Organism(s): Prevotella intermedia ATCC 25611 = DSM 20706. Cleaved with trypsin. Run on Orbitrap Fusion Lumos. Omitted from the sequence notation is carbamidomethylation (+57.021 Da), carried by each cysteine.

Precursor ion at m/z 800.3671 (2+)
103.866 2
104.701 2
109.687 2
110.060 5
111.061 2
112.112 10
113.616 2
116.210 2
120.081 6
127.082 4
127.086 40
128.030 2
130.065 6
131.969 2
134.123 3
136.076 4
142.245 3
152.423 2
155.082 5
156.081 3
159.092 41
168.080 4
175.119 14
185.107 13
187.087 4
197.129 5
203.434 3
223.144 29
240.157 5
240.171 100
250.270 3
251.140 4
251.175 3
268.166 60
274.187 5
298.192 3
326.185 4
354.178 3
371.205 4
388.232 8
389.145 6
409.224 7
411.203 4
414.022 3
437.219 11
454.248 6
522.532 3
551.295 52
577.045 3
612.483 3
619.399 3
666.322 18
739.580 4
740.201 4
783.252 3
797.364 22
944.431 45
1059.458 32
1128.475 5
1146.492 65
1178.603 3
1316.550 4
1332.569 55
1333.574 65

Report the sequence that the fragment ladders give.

Precursor neutral mass is 1598.720 Da (m/z 800.3671, charge state 2+).

y series | from C-terminus | start H2O + H+ (19.018):
y1 175.119: +156.101 = R
y2 274.187: +99.068 = V
y3 388.232: +114.045 = N
y4 551.295: +163.063 = Y
y5 666.322: +115.027 = D
y6 797.364: +131.042 = M
y7 944.431: +147.067 = F
y8 1059.458: +115.027 = D
y9 1146.492: +87.034 = S
y10 1332.569: +186.077 = W
Spacing between the final y ion and MH+: 267.16 = residues left unassigned

Series: b; read from: N-terminus; start: a proton (1.007):
b? 155.082: +154.075 = perhaps G + P (order unknown)
b? 268.166: +113.084 = L/I
b? 454.248: +186.082 = W

These singly charged ions give only part of the sequence: [154.075 Da]LWSDFMDYNVR. I and L are not distinguished.

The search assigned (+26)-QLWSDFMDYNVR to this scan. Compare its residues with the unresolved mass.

Gap 154.075 -> (+26)-Q (154.074)
Calculated mass 1598.719 Da; observed 1598.720 Da.

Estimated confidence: 0.85
Peaks accounted for: {"y1": 175.119, "y2": 274.187, "y3": 388.232, "y4": 551.295, "y5": 666.322, "y6": 797.364, "y7": 944.431, "y8": 1059.458, "y9": 1146.492, "y10": 1332.569, "b1": 155.082, "b2": 268.166, "b3": 454.248, "y3-NH3": 371.205, "y9-H2O": 1128.475, "b2-NH3": 251.140, "b3-NH3": 437.219, "a1": 127.086, "a2": 240.171, "internal WSD": 389.145, "imm F": 120.081, "imm Y": 136.076, "imm W": 159.092, "y10 isotope": 1333.574}